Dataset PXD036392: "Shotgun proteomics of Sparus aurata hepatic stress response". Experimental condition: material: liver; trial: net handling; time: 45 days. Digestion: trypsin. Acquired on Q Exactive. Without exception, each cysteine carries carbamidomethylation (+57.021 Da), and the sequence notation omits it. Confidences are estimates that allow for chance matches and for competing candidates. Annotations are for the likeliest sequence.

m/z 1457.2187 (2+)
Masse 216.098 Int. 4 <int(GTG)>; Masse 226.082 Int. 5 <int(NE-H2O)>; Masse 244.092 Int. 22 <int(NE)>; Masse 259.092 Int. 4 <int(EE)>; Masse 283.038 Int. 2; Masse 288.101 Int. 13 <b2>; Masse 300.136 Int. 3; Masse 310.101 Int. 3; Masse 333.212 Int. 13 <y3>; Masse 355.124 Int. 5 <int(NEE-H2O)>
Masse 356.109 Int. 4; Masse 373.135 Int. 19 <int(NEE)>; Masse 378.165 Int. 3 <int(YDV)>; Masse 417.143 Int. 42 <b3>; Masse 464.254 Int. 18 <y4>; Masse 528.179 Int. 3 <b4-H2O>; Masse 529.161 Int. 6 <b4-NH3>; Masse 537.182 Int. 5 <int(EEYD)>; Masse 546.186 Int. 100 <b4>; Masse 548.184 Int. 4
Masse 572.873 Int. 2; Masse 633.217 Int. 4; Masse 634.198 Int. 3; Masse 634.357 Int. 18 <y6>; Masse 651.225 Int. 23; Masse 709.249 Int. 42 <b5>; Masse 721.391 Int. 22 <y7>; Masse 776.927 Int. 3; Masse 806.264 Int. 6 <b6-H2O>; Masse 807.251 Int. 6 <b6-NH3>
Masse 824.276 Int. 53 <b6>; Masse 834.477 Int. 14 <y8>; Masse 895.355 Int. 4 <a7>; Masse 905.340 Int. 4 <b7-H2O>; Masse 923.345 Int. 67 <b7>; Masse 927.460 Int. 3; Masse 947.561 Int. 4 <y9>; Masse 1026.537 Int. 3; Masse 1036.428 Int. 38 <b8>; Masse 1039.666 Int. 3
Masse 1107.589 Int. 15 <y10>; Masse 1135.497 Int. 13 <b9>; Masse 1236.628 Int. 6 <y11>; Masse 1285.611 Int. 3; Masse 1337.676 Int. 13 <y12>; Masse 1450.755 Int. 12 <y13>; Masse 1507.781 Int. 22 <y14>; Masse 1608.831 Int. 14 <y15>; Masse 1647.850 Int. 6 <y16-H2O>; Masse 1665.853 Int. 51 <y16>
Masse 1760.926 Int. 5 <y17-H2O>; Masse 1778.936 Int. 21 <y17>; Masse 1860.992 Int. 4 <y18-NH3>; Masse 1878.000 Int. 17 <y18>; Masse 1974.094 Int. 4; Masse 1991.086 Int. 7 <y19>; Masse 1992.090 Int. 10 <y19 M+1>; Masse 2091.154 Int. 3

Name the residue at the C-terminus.
Lysine (K)

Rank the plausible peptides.
1) [Acetyl]-MNEEYDVIVLGTGLTECILSGIMSVK (0.99)

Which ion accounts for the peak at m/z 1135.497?
m/z 1135.497 is labelled b9, which refers to the first 9 residues (MNEEYDVIV), charge 1+.